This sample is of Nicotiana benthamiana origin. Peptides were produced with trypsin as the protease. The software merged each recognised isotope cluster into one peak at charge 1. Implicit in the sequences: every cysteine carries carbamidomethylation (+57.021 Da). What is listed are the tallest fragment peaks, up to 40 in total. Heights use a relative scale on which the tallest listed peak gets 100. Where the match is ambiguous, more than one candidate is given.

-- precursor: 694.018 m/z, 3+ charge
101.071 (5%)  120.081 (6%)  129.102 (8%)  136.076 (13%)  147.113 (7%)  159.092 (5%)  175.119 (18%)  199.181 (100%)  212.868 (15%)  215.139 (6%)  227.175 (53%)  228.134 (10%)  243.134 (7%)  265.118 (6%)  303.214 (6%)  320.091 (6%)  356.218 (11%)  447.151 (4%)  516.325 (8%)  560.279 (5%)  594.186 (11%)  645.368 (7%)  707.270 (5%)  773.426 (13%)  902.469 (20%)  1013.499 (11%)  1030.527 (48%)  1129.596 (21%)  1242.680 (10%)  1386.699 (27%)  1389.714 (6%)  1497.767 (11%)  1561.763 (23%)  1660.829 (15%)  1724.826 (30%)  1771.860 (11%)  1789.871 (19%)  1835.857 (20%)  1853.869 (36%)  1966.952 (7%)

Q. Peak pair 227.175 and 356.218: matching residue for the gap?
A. The interval measures 129.043 and matches glutamate (E), residue mass 129.043.

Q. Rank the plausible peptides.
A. LLEYGN[Deamidated]M[Oxidation]LVQEQENVKR
Est. probability: 0.95

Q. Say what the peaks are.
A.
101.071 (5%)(Imm-Q)  120.081 (6%)(unassigned)  129.102 (8%)(unassigned)  136.076 (13%)(Imm-Y)  147.113 (7%)(unassigned)  159.092 (5%)(unassigned)  175.119 (18%)(y_1)  199.181 (100%)(a_2)  212.868 (15%)(unassigned)  215.139 (6%)(internal LE-CO)  227.175 (53%)(b_2)  228.134 (10%)(internal VQ)  243.134 (7%)(internal LE)  265.118 (6%)(unassigned)  303.214 (6%)(y_2)  320.091 (6%)(internal GN[Deamidated]M[Oxidation])  356.218 (11%)(b_3)  447.151 (4%)(unassigned)  516.325 (8%)(y_4)  560.279 (5%)(unassigned)  594.186 (11%)(unassigned)  645.368 (7%)(y_5)  707.270 (5%)(unassigned)  773.426 (13%)(y_6)  902.469 (20%)(y_7)  1013.499 (11%)(y_8-NH3)  1030.527 (48%)(y_8)  1129.596 (21%)(y_9)  1242.680 (10%)(y_10)  1386.699 (27%)(unassigned)  1389.714 (6%)(y_11)  1497.767 (11%)(y_13-CH4SO)  1561.763 (23%)(y_13)  1660.829 (15%)(y_14-CH4SO)  1724.826 (30%)(y_14)  1771.860 (11%)(unassigned)  1789.871 (19%)(y_15-CH4SO)  1835.857 (20%)(y_15-H2O)  1853.869 (36%)(y_15)  1966.952 (7%)(y_16)

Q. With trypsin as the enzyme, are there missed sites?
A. 1, after K16.

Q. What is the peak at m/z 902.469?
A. The identity of the m/z 902.469 peak is y_7: the last 7 residues (EQENVKR), charge 1+.

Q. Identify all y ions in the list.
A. y1, y2, y4, y5, y6, y7, y8, y9, y10, y11, y13, y14, y15 and y16.